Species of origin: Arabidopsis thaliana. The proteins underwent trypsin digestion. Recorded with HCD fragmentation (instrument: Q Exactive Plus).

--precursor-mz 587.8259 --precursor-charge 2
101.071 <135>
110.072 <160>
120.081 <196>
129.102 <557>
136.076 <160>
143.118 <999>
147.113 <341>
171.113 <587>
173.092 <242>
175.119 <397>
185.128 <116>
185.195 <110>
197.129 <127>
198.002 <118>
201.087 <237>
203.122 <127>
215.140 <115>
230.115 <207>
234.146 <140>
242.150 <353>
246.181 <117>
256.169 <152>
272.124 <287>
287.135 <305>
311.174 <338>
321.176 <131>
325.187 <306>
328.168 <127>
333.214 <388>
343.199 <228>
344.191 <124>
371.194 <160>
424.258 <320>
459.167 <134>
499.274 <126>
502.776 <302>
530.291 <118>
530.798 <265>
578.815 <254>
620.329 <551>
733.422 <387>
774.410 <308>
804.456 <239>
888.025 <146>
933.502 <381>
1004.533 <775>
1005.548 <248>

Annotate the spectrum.
129.102 y1-H2O; 143.118 a2; 147.113 y1; 171.113 b2; 173.092 internal-AE-CO; 185.128 internal-AL; 201.087 internal-AE; 234.146 y2; 242.150 b3; 272.124 internal-AEA; 321.176 y3; 343.199 a4; 371.194 b4; 502.776 y9 2+; 578.815 parent-H2O 2+; 733.422 y6; 804.456 y7; 933.502 y8; 1004.533 y9

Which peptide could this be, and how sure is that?
AVAEALGK(gg)SSK 99%

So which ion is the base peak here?
The ion observed at m/z 143.118 is a2. It represents the first 2 residues (AV), charge 1+, minus CO.

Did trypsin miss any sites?
No, none.

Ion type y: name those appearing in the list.
y1, y2, y3, y6, y7, y8 and y9.